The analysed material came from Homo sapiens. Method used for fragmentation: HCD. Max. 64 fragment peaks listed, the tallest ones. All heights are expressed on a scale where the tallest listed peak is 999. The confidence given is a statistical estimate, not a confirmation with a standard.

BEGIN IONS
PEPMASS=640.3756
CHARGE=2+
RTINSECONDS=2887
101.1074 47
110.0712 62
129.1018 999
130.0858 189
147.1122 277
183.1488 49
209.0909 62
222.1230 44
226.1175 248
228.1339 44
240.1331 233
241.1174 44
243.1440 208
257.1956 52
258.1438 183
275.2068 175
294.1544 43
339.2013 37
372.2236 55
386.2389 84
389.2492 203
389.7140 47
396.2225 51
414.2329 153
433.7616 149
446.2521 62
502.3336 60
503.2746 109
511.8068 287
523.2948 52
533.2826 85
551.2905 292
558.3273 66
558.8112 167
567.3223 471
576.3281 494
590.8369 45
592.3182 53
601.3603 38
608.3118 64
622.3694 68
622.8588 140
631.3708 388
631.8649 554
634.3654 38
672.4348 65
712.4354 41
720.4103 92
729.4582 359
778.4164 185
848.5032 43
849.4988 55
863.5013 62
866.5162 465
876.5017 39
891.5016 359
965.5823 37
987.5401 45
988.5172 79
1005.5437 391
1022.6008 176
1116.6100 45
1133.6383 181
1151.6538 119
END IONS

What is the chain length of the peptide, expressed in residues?
Number of residues: 12.

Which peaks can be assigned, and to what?
101.1074 -> a1, 110.0712 -> Imm-H, 129.1018 -> y1-18, 130.0858 -> y1-17, 147.1122 -> y1, 228.1339 -> IN internal, 240.1331 -> b2-18, 241.1174 -> b2-17, 243.1440 -> NK internal, 257.1956 -> y2-18, 258.1438 -> b2, 275.2068 -> y2, 294.1544 -> GVH internal, 372.2236 -> y3-17, 386.2389 -> a4, 389.2492 -> y3, 389.7140 -> b8^2+, 396.2225 -> b4-18, 414.2329 -> b4, 433.7616 -> y8^2+, 446.2521 -> b9^2+, 502.3336 -> y4, 503.2746 -> b10^2+, 511.8068 -> y10^2+, 523.2948 -> a5, 533.2826 -> b5-18, 551.2905 -> b5, 558.8112 -> b11-17^2+, 567.3223 -> b11^2+, 576.3281 -> y11^2+, 608.3118 -> b6, 631.3708 -> p-18^2+, 631.8649 -> p-17^2+, 672.4348 -> y6, 712.4354 -> y7-17, 729.4582 -> y7, 778.4164 -> b8, 863.5013 -> a9, 866.5162 -> y8, 891.5016 -> b9, 965.5823 -> y9, 987.5401 -> b10-18, 988.5172 -> b10-17, 1005.5437 -> b10, 1022.6008 -> y10, 1116.6100 -> b11-17, 1133.6383 -> b11, 1151.6538 -> y11

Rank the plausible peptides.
{"KEGVHGGLINKK": "confident, 99%"}

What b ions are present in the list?
b2, b4, b5, b6, b8, b9, b10 and b11.

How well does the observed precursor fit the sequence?
theoretical_mz=640.3777; error=-3.3 ppm.

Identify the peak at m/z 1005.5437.
The ion b10 gives the peak at m/z 1005.5437; it corresponds to the first 10 residues (KEGVHGGLIN), charge 1+.